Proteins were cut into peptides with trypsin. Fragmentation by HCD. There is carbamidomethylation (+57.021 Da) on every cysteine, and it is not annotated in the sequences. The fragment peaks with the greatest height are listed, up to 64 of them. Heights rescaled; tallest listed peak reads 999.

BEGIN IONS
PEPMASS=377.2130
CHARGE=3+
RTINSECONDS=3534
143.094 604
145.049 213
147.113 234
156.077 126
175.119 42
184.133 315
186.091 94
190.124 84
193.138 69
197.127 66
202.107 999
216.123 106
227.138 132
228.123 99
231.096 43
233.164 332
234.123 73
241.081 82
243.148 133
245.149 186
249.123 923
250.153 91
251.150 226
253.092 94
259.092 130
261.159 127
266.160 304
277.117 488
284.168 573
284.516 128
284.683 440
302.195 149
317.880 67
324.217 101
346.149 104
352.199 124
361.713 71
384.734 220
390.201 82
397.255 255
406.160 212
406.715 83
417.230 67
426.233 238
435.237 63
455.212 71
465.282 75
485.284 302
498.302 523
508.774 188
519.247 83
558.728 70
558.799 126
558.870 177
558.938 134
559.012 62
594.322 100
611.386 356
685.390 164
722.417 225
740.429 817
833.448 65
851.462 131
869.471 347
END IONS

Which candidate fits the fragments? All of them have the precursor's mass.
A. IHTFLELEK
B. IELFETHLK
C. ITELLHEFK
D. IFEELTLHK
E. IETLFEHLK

Selected: D, IFEELTLHK. Series b and y, matched ions: 4 for A, 4 for B, 2 for C, 12 for D and 3 for E.

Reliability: 0.99
Labelled peaks: 147.113 is y1, 233.164 is a2, 243.148 is b2-H2O, 261.159 is b2, 266.160 is y2-H2O, 284.168 is y2, 352.199 is internal-TLH, 361.713 is y6-H2O^2, 390.201 is b3, 397.255 is y3, 406.160 is internal-FEE, 426.233 is y7-H2O^2, 435.237 is y7^2, 465.282 is internal-LTLH, 498.302 is y4, 508.774 is y8^2, 519.247 is b4, 611.386 is y5, 722.417 is y6-H2O, 740.429 is y6, 851.462 is y7-H2O, 869.471 is y7